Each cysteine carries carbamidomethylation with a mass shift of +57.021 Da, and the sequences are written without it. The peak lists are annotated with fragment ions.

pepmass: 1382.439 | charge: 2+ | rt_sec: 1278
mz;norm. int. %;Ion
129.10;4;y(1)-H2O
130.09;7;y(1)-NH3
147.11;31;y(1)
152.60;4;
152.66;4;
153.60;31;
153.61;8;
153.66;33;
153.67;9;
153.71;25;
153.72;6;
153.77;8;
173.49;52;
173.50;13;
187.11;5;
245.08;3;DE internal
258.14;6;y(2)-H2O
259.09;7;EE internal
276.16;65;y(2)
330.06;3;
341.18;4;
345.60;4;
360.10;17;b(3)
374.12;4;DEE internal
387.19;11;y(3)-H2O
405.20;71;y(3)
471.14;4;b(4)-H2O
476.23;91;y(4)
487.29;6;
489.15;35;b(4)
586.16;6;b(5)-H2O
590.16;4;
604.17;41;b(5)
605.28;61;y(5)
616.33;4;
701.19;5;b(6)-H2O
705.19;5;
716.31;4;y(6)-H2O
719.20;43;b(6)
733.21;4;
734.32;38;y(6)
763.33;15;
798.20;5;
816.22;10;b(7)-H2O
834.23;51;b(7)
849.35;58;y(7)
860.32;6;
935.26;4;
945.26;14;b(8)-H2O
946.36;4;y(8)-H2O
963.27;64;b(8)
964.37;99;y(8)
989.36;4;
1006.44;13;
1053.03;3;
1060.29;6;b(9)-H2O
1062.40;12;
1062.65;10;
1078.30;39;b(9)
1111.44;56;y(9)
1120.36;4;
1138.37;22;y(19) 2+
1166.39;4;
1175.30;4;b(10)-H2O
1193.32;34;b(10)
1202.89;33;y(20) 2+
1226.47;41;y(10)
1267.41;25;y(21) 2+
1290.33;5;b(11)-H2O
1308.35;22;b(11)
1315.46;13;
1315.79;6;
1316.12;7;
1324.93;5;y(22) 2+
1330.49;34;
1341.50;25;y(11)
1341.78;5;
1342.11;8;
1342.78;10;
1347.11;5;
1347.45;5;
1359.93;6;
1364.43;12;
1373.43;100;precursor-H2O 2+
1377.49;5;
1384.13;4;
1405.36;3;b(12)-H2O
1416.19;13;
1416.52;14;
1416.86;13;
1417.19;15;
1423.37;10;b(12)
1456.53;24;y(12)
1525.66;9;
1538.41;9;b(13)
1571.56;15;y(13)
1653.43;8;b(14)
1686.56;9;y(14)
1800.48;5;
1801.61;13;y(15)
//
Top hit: DDEEDDDEDDDDDDFDDEEAEEK [almost certain]
PTMs: none
Bonds covered: 22 of 22
Protein match: Nucleophosmin (NPM1, P06748)
Position in protein: 167-189
Organism: Homo sapiens
Order not fixed by the main ion series: none

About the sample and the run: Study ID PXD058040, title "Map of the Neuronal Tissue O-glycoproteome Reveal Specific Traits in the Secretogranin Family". The sample is from Homo sapiens. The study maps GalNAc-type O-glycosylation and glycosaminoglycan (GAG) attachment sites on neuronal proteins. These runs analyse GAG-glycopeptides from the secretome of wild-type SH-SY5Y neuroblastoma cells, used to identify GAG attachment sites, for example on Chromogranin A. The sample: strain: SH-SY5Y; material: conditioned culture medium (secretome); genotype: wild type; medium: serum-free RPMI. Proteins were subjected to digestion with trypsin. Measured on Orbitrap Fusion (HCD).